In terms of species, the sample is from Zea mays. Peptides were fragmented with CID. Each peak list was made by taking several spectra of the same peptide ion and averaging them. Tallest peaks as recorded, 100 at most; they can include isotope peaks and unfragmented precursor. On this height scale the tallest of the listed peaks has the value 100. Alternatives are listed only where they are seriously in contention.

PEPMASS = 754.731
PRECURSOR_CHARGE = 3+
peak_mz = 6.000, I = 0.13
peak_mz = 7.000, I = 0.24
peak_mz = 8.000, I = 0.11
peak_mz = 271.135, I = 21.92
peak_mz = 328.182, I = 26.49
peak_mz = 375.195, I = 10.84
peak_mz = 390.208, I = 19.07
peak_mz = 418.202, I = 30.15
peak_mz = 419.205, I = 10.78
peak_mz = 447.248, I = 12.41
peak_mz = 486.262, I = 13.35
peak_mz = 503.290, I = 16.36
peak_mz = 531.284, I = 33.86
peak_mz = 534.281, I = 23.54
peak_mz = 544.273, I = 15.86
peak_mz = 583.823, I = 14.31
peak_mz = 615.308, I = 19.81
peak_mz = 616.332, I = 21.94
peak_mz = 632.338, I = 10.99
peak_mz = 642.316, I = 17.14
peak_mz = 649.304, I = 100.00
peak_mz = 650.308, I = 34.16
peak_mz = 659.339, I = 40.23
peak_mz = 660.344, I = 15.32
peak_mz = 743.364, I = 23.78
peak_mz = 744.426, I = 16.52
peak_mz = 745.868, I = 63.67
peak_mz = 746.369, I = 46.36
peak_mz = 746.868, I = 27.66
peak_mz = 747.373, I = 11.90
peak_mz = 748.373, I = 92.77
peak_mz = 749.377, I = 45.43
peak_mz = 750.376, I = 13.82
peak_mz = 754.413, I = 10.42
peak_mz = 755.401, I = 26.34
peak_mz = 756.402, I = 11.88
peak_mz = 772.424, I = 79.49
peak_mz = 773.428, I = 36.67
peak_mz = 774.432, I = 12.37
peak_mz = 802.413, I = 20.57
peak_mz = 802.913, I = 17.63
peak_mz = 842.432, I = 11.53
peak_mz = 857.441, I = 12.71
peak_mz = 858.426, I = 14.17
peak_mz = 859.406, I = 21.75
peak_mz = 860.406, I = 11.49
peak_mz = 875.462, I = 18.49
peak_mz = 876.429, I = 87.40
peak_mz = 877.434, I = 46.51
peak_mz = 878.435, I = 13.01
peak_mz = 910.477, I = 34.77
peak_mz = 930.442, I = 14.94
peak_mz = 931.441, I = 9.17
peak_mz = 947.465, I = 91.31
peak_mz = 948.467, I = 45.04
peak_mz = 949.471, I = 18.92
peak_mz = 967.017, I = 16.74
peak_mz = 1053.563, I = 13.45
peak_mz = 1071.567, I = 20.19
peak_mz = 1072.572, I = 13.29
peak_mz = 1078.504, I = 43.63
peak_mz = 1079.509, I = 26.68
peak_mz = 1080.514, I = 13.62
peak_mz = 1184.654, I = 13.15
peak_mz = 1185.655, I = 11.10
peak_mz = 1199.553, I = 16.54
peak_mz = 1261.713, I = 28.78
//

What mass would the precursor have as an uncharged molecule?
Subtract 1.00728 from the m/z and multiply the result by 3: 2261.171 Da.

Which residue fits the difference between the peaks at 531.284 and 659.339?
The residue mass of glutamine (Q) is 128.059, which matches the gap of 128.055.

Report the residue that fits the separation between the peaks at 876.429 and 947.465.
Gap: 71.036 | Match: alanine (A) | Residue mass: 71.037

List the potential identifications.
GVNFIQIPTTLMAQVDSSVGGK - 99%

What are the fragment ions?
| m/z | ion |
|---|---|
| 271.135 | b3 |
| 375.195 | internal NFI |
| 390.208 | a4 |
| 418.202 | b4 |
| 419.205 | b4 M+1 |
| 447.248 | y5 |
| 503.290 | a5 |
| 531.284 | b5 |
| 534.281 | y6 |
| 544.273 | internal PTTLM |
| 615.308 | internal PTTLMA |
| 642.316 | b6-NH3 |
| 649.304 | y7 |
| 650.308 | y7 M+1 |
| 659.339 | b6 |
| 660.344 | b6 M+1 |
| 744.426 | a7 |
| 745.868 | y15++ |
| 746.369 | y15++ M+1 |
| 746.868 | y15++ M+2 |
| 747.373 | y15++ M+3 |
| 748.373 | y8 |
| 749.377 | y8 M+1 |
| 750.376 | y8 M+2 |
| 772.424 | b7 |
| 773.428 | b7 M+1 |
| 774.432 | b7 M+2 |
| 802.413 | y16++ |
| 802.913 | y16++ M+1 |
| 858.426 | y9-H2O |
| 859.406 | y9-NH3 |
| 860.406 | y9-NH3 M+1 |
| 876.429 | y9 |
| 877.434 | y9 M+1 |
| 878.435 | y9 M+2 |
| 930.442 | y10-NH3 |
| 931.441 | y10-NH3 M+1 |
| 947.465 | y10 |
| 948.467 | y10 M+1 |
| 949.471 | y10 M+2 |
| 1071.567 | b10 |
| 1072.572 | b10 M+1 |
| 1078.504 | y11 |
| 1079.509 | y11 M+1 |
| 1080.514 | y11 M+2 |
| 1184.654 | b11 |
| 1185.655 | b11 M+1 |

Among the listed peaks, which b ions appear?
b3, b4, b5, b6, b7, b10 and b11.

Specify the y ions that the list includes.
y5, y6, y7, y8, y9, y10, y11, y15 and y16.

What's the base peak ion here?
You are looking at y7 at m/z 649.304, which corresponds to the last 7 residues (DSSVGGK), charge 1+.

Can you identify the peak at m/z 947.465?
That's y10 at m/z 947.465, in other words the last 10 residues (AQVDSSVGGK), charge 1+.